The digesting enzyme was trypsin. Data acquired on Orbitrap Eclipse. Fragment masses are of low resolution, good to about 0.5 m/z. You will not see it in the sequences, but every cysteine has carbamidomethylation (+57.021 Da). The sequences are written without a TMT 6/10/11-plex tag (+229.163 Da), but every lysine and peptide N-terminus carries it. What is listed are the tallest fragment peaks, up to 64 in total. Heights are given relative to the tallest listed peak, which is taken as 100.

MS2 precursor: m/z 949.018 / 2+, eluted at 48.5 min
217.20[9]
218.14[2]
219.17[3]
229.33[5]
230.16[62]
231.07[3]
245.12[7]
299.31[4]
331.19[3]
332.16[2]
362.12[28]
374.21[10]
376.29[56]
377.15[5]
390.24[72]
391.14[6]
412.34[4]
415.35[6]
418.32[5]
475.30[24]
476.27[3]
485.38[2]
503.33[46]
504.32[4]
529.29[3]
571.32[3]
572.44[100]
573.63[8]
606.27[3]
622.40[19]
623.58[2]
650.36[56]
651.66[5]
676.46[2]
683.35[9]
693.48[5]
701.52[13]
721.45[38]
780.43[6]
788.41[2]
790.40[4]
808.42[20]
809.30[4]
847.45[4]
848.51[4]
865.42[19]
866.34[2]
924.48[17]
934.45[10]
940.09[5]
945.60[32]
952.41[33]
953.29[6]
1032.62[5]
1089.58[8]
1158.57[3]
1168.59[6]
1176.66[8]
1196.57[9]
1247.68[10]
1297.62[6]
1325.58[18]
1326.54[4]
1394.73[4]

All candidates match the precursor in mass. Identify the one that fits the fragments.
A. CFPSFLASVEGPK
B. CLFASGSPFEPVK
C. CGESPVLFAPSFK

Best fit: B
A count of matched b and y ions gives 4 for A, 20 for B and 2 for C.

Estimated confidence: 99%
Peak identities:
m/z 376.29: y1
m/z 572.44: y3
m/z 701.52: y4
m/z 848.51: y5
m/z 945.60: y6
m/z 1032.62: y7
m/z 1089.58: y8
m/z 1176.66: y9
m/z 1247.68: y10
m/z 390.24: b1
m/z 503.33: b2
m/z 650.36: b3
m/z 721.45: b4
m/z 808.42: b5
m/z 865.42: b6
m/z 952.41: b7
m/z 1196.57: b9
m/z 1325.58: b10
m/z 683.35: y4-H2O
m/z 1158.57: y9-H2O
m/z 485.38: b2-H2O
m/z 790.40: b5-H2O
m/z 847.45: b6-H2O
m/z 934.45: b7-H2O
m/z 362.12: a1
m/z 622.40: a3
m/z 693.48: a4
m/z 780.43: a5
m/z 924.48: a7
m/z 1168.59: a9
m/z 1297.62: a10
m/z 475.30: y2 or a2
m/z 940.09: p-H2O 2+
m/z 377.15: y1 M+1
m/z 391.14: b1 M+1
m/z 504.32: b2 M+1
m/z 573.63: y3 M+1
m/z 809.30: b5 M+1
m/z 866.34: b6 M+1
m/z 953.29: b7 M+1
m/z 1326.54: b10 M+1